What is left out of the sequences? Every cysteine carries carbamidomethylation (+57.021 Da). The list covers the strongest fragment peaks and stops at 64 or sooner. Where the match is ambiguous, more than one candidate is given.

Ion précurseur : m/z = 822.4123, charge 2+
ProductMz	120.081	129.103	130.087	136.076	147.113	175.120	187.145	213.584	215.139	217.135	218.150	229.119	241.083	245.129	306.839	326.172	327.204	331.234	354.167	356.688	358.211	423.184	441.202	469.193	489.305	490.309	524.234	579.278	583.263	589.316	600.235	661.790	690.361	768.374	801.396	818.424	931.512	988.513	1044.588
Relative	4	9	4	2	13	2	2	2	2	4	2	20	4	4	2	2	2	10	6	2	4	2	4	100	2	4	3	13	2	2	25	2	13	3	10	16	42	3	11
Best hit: [Gln->pyro-Glu]-QELDMLLQTEELAK (99%)
Elemental formula: C71H118N16O26S; Intensity explained: 80%; Bonds covered: 11 of 13; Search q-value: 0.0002; Protein match: ADP-ribosylation factor, putative (Tb05.26C7.80, Q57X54); Position in protein: 108-121; Taxon: Trypanosoma brucei; Order taken from the database: Q1-E2
Peak labels:
469.193,b4
931.512,y8
600.235,b5
229.119,int(LD)
818.424,y7
690.361,y6
147.113,y1
1044.588,y9
331.234,y3
801.396,y7-NH3
129.103,y1-H2O
354.167,b3
241.083,b2
130.087,y1-NH3
589.316,y5
326.172,a3
218.150,y2

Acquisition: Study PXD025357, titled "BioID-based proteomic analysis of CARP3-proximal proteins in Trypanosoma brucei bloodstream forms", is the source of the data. Taxon: Trypanosoma brucei. Experimental condition: material: cells; time: bloodstream form. The sample was digested using trypsin. Spectra from Q Exactive. Where isotope peaks gave a fragment's charge, it was converted to its singly charged m/z.